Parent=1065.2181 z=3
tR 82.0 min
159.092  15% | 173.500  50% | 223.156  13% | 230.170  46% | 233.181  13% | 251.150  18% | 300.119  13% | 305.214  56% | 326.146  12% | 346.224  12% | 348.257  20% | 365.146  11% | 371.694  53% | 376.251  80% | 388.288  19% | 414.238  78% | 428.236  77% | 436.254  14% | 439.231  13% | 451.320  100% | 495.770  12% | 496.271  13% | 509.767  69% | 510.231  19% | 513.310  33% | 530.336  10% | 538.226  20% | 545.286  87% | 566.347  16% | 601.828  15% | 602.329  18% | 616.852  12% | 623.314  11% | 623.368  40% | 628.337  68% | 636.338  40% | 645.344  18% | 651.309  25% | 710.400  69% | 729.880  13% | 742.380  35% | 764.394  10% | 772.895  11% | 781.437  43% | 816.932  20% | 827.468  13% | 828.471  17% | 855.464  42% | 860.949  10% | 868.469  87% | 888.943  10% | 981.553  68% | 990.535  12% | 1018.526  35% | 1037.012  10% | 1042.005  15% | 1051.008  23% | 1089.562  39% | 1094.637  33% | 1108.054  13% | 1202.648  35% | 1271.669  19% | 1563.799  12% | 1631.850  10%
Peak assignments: 451.320 (y_1 +K(tmtpro)); 566.347 (y_2 +D); 623.368 (y_3 +G); 710.400 (y_4 +S); 781.437 (y_5 +A); 868.469 (y_6 +S); 981.553 (y_7 +L); 1094.637 (y_8 +L); 1631.850 (y_13); 376.251 (b_1 +(tmtpro)-A); 513.310 (b_2 +H); 628.337 (b_3 +D); 742.380 (b_5 +GG); 371.694 (b_5 2+); 855.464 (b_6 +I); 428.236 (b_6 2+); 1018.526 (b_7 +Y); 509.767 (b_7 2+); 1089.562 (b_8 +A); 545.286 (b_8 2+); 1202.648 (b_9 +I); 601.828 (b_9 2+); 645.344 (b_10 2+ +S); 1271.669 (b_10-H2O); 636.338 (b_10-H2O 2+); 772.895 (b_12-H2O 2+); 348.257 (a_1); 827.468 (a_6); 990.535 (a_7); 223.156 (int HL-CO); 251.150 (int HL); 300.119 (int SPD); 326.146 (int STH); 439.231 (int STHL); 538.226 (int PDSTH); 651.309 (int PDSTHL); 159.092 (imm. W); 305.214 (cleaved tag); 602.329 (b_9 2+ 13C)
Proposed peptide: (tmtpro)-AHDGGIYAISWSPDSTHLLSASGDK(tmtpro), firm, 99%
Bonds covered: 18 of 24
Protein: WD repeat-containing protein 1 (Wdr1, Q5RKI0)
Residues: 232-256
Observed mass: 3192.632 Da

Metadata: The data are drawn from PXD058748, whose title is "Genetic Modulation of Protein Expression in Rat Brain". The material is from Rattus norvegicus. Conditions of this sample: material: whole brain. Cleavage enzyme: trypsin. Note that the data were acquired on Orbitrap Fusion with HCD fragmentation.